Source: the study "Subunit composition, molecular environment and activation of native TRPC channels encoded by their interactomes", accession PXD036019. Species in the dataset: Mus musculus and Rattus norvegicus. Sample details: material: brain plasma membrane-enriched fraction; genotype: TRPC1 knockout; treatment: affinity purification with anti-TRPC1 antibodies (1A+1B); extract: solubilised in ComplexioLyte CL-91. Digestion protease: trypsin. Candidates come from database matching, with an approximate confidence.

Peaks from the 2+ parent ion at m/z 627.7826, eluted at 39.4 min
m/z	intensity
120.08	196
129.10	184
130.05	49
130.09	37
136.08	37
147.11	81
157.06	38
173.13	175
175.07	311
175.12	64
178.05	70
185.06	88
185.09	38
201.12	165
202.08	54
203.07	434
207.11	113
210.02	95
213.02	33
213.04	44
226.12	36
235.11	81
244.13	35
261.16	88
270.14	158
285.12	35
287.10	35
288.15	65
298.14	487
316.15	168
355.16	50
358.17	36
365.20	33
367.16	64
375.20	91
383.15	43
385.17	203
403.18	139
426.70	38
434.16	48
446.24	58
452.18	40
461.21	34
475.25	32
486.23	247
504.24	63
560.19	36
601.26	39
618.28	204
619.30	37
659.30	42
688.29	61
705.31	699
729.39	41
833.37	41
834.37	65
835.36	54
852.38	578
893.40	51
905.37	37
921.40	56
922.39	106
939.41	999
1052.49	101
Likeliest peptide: DSLSFSNT[+27.9949]NNK, fairly confident, 90%
Elemental formula: C51H79N15O22
Cleavages seen: 9 of 10
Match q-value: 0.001
Protein: Complement C1q subcomponent subunit A (C1qa, P98086)
Protein's organism: Mus musculus
Measured neutral mass: 1253.551 Da
Stretches of unproven order: D1-S2
Peak assignments: F immonium 120.08, y(1)-H2O 129.10, y(1)-NH3 130.09, y(1) 147.11, SL-CO internal 173.13, a(2) 175.07, b(2)-H2O 185.06, SL internal 201.12, SN internal 202.08, b(2) 203.07, SF-CO internal 207.11, SF internal 235.11, y(2)-NH3 244.13, y(2) 261.16, a(3) 288.15, b(3)-H2O 298.14, b(3) 316.15, y(3)-NH3 358.17, y(3) 375.20, b(4)-H2O 385.17, b(4) 403.18, y(7) 2+ 426.70, y(8)-H2O 2+ 461.21, y(4)-H2O 486.23, y(4) 504.24, y(5)-NH3 601.26, y(5) 618.28, y(6)-NH3 688.29, y(6) 705.31, y(7)-H2O 834.37, y(7)-NH3 835.36, y(7) 852.38, y(8)-H2O 921.40, y(8)-NH3 922.39, y(8) 939.41, y(9) 1052.49